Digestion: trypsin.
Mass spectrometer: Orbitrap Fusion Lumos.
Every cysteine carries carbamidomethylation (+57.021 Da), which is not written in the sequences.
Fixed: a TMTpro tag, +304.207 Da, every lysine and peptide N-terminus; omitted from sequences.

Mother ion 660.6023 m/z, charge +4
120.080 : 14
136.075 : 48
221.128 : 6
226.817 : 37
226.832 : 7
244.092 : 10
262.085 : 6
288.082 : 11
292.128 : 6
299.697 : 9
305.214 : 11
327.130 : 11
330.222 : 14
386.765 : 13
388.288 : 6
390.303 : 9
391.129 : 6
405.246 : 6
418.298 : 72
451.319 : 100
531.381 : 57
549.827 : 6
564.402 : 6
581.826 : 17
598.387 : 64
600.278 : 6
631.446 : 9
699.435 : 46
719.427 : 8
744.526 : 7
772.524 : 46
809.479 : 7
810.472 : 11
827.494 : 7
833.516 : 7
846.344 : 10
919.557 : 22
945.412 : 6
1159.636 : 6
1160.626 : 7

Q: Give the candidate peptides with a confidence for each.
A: {"LIQLM(ox)NETVDGDYQTFK": "99%"}

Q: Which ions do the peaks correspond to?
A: 120.080: F immonium; 136.075: Y immonium; 244.092: int NE; 262.085: int M(ox)N; 288.082: int DGD; 292.128: int YQ; 299.697: y2^2; 305.214: intact tag; 390.303: a1; 391.129: int M(ox)NE; 405.246: y4-18^2; 418.298: b1; 451.319: y1; 531.381: b2; 598.387: y2; 631.446: a3; 699.435: y3; 744.526: a4; 772.524: b4; 809.479: y4-18; 810.472: y4-17; 827.494: y4; 919.557: b5

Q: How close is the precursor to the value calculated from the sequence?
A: From the calculated m/z, 660.6025, an error of -0.3 ppm follows.